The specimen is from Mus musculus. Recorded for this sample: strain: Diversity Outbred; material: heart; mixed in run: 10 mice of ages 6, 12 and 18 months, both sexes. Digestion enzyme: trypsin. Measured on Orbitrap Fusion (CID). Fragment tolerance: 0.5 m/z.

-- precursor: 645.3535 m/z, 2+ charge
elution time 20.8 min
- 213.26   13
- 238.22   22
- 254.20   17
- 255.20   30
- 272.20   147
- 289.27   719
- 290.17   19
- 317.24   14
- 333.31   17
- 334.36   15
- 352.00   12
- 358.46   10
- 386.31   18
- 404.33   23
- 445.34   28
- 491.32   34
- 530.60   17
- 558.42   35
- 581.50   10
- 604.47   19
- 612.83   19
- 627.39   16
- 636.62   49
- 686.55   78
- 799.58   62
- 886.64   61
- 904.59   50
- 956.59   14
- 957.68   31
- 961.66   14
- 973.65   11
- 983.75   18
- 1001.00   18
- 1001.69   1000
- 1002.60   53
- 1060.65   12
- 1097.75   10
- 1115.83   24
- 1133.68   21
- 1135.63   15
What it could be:
- [TMT6plex]-SQLQISN[Deamidated]NR [firm]
Mods: a TMT 6/10/11-plex tag on the N-terminus and deamidation on N7 | Molecular formula: C50[13C]4H93N16[15N]O19 | Theoretical neutral mass: 1288.6938 Da | Intensity explained: 83% | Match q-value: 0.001 | Source protein: Desmoplakin (Dsp, E9Q557) | Position in protein: 1766-1774 | Observed mass: 1288.692 Da
Labelled peaks: 272.20 -> y2-NH3 | 289.27 -> y2 | 404.33 -> y3 | 445.34 -> b2 | 491.32 -> y4 | 558.42 -> b3 | 636.62 -> parent-H2O(2+) | 686.55 -> b4 | 799.58 -> b5 | 886.64 -> b6 | 1001.69 -> b7 | 1002.60 -> b7 M+1 | 1115.83 -> b8